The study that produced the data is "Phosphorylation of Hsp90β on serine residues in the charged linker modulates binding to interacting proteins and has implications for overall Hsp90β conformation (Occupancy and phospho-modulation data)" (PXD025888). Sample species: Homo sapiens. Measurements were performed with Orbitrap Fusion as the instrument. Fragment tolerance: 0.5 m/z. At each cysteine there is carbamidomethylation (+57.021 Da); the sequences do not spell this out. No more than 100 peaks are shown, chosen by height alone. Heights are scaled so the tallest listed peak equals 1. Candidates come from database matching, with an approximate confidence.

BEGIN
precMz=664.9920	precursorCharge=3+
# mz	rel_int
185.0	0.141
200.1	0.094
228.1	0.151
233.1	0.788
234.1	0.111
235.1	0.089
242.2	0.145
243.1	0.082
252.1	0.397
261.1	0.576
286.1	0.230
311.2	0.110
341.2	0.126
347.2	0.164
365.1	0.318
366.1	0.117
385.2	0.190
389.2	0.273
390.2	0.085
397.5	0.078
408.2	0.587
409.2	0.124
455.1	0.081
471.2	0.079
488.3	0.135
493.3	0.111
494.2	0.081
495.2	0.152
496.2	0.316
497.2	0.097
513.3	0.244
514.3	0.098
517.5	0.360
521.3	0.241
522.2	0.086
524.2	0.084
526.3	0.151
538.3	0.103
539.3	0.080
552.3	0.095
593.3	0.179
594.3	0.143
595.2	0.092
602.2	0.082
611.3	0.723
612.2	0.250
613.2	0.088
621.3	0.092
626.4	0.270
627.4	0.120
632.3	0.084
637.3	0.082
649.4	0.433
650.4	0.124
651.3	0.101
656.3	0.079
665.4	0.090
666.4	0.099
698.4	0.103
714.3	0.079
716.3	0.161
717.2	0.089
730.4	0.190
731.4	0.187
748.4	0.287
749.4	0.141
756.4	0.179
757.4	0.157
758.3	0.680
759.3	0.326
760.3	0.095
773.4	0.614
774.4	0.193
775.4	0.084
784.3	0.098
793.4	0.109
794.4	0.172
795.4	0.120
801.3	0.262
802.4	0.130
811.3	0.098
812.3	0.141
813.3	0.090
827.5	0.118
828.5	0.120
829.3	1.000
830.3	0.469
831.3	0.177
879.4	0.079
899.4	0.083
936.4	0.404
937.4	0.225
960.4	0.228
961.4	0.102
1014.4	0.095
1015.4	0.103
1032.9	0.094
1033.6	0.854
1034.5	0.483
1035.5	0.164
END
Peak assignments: 252.1 is b(2) | 286.1 is y(2) | 347.2 is b(3)-H2O | 365.1 is b(3) | 385.2 is y(3) | 495.2 is y(4)-H2O | 496.2 is b(4) | 497.2 is b(4) 13C | 513.3 is y(4) | 514.3 is y(4) 13C | 517.5 is y(8) 2+ | 593.3 is b(5)-H2O | 611.3 is b(5) | 612.2 is b(5) 13C | 626.4 is y(5) | 627.4 is y(5) 13C | 756.4 is y(6)-NH3 | 758.3 is b(6) | 759.3 is b(6) 13C | 773.4 is y(6) | 774.4 is y(6) 13C | 811.3 is b(7)-H2O | 812.3 is b(7)-NH3 | 813.3 is b(7)-NH3 13C | 829.3 is b(7) | 830.3 is b(7) 13C | 936.4 is y(7) | 937.4 is y(7) 13C | 960.4 is b(8) | 961.4 is b(8) 13C | 1033.6 is y(8) | 1034.5 is y(8) 13C
Match: HNIMDFAMPYFIQVMK(+8.01) (99%)
Modified residues: a heavy SILAC label on K16 | Molecular formula: C86[13C]6H137N19[15N]2O22S3 | Theoretical neutral mass: 1991.9551 Da | Mass error: -0.5 ppm | Bond coverage: 13 of 15 | Source protein: Clathrin heavy chain 1 (CLTC, Q00610) | Protein positions: 1589-1604 | Taxon: Homo sapiens | Order taken from the database: H1-N2, M15-K16